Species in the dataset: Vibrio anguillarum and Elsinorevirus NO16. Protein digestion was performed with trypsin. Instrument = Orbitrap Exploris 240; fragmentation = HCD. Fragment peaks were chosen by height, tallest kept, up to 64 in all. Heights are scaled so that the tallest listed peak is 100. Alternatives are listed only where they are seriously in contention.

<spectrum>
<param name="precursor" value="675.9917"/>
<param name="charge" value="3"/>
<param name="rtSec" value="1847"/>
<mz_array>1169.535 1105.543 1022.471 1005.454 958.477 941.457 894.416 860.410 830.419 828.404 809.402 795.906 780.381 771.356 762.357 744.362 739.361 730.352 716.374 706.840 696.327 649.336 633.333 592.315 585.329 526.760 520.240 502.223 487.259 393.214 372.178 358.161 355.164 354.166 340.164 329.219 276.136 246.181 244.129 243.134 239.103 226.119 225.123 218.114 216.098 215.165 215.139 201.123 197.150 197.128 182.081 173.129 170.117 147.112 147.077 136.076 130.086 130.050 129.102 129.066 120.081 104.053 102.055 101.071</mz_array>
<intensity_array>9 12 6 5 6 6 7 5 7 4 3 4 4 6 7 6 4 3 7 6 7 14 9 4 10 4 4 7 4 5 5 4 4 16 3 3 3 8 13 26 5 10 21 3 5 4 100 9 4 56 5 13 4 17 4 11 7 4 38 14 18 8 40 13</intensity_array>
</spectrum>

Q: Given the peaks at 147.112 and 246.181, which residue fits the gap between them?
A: Delta = 99.069; match: valine (V) (residue mass 99.068).

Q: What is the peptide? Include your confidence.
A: {"EIELEDKFQNMGAQM(ox)VK": "99%"}

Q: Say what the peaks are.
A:
* 101.071 = Q immonium
* 102.055 = a1
* 104.053 = M immonium
* 120.081 = F immonium
* 129.066 = int(GA)
* 129.102 = y1-18
* 130.086 = y1-17
* 147.112 = y1
* 215.139 = a2
* 225.123 = b2-18
* 243.134 = b2
* 244.129 = int(DK)
* 246.181 = y2
* 276.136 = int(FQ)
* 329.219 = y3-64
* 354.166 = b3-18
* 358.161 = int(LED)
* 372.178 = b3
* 393.214 = y3
* 520.240 = int(EDKF)
* 592.315 = y5
* 649.336 = y6
* 706.840 = y12^2
* 716.374 = y7-64
* 739.361 = y13-64^2
* 762.357 = y13-18^2
* 771.356 = y13^2
* 780.381 = y7
* 830.419 = y8-64
* 894.416 = y8
* 958.477 = y9-64
* 1005.454 = y9-17
* 1022.471 = y9
* 1105.543 = y10-64
* 1169.535 = y10

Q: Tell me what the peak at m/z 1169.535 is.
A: For m/z 1169.535, the assignment is y10: the last 10 residues (FQNMGAQMVK), charge 1+.

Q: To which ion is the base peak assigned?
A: The peak at m/z 215.139 comes from a2, that is, the first 2 residues (EI), charge 1+, minus CO.

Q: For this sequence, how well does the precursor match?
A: Theoretical m/z = 675.9922, thus error = -0.7 ppm.